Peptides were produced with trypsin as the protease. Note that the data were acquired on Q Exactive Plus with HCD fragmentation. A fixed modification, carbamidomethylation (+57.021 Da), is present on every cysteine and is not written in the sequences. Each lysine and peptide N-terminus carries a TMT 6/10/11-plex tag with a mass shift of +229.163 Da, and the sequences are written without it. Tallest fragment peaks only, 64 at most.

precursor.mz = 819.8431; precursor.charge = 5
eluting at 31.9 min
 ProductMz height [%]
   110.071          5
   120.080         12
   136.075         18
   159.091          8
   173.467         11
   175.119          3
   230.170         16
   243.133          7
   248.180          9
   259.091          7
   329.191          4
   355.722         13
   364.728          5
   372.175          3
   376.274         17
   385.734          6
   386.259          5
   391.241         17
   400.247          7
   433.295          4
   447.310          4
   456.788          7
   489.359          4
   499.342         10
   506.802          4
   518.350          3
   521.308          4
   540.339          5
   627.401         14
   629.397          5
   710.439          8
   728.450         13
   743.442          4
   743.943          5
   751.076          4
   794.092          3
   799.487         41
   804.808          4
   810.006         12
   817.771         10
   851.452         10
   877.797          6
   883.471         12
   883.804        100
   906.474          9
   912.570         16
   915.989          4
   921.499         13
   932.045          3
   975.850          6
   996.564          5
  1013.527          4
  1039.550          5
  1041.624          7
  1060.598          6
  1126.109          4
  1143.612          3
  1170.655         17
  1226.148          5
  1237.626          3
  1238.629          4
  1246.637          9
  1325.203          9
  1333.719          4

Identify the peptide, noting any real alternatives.
GVLQTALEEYLPTAEMQEEDKKQEEAAK
Assignment confidence: confident, 99%
Alternatives: none

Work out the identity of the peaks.
136.075 = imm. Y, 230.170 = tag ion, 243.133 = int(LE), 259.091 = int(EE), 372.175 = int(LEE), 376.274 = y1, 386.259 = b2, 447.310 = y2, 499.342 = b3, 518.350 = y3, 540.339 = y8^3, 627.401 = b4, 710.439 = b5-H2O, 728.450 = b5, 751.076 = y13^3, 794.092 = y14^3, 799.487 = b6, 810.006 = y8^2, 817.771 = y15^3, 851.452 = y16^3, 883.804 = y17^3, 912.570 = b7, 921.499 = y18^3, 932.045 = y10^2, 975.850 = y19^3, 996.564 = y11^2, 1060.598 = y12^2, 1126.109 = y13^2, 1170.655 = b9, 1226.148 = y15^2, 1325.203 = y17^2, 1333.719 = b10